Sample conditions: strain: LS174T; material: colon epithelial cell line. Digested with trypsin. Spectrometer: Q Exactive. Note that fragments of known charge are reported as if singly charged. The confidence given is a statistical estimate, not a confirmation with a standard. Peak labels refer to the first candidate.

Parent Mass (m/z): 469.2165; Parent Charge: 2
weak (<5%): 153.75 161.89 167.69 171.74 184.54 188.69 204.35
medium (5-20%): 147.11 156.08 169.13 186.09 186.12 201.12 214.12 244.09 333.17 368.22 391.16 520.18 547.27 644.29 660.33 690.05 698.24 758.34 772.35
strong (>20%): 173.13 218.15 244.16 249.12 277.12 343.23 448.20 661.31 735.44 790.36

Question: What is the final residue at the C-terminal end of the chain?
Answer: It is lysine (K).

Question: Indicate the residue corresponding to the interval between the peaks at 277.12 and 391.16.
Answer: The observed gap, 114.04, agrees with the residue mass of asparagine (N), 114.04.

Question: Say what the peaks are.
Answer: [(147.11, "y1+"), (186.12, "internal NV-CO"), (201.12, "y2-NH3+"), (214.12, "internal NV"), (218.15, "y2+"), (244.09, "internal EN"), (249.12, "a2+"), (277.12, "b2+"), (333.17, "y3+"), (391.16, "b3+"), (448.20, "y4+"), (547.27, "y5+"), (644.29, "y6-NH3+"), (661.31, "y6+"), (772.35, "y7-H2O+"), (790.36, "y7+")]

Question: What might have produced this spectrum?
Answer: FENVDDAK (very high)